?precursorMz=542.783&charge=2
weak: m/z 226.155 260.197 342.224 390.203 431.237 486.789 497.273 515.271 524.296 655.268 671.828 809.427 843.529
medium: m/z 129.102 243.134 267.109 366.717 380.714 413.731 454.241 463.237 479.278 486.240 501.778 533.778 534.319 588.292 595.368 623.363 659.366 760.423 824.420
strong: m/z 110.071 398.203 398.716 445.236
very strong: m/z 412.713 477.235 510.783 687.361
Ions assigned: immonium H = 110.071; y2-H2O = 243.134; internal-HE = 267.109; y3 = 398.203; b7++ = 412.713; b8++ = 477.235; y4 = 497.273; prec-CH4SO++ = 510.783; b5-CH4SO = 524.296; prec-H2O++ = 533.778; b5 = 588.292; b6-CH4SO = 623.363; a6 = 659.366; b6 = 687.361; b7-CH4SO = 760.423; b7 = 824.420
Suggested sequence: GRM(ox)VQVHEL (confidence 99%)
Elemental formula: C45H77N15O14S
Theoretical neutral mass: 1083.5495 Da
Backbone bonds with an ion: 4 of 8
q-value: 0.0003
Precursor neutral mass: 1083.551 Da
Order not shown by the fragments: G1-Q5

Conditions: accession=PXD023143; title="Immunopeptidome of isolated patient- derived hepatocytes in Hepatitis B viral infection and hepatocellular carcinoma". The origin of the sample is Homo sapiens. Experimental condition: extract: HLA-I bound peptides (immunoprecipitation). Undigested sample; no protease applied. The mass spectrometer used was Orbitrap Fusion Lumos, with HCD as the fragmentation method.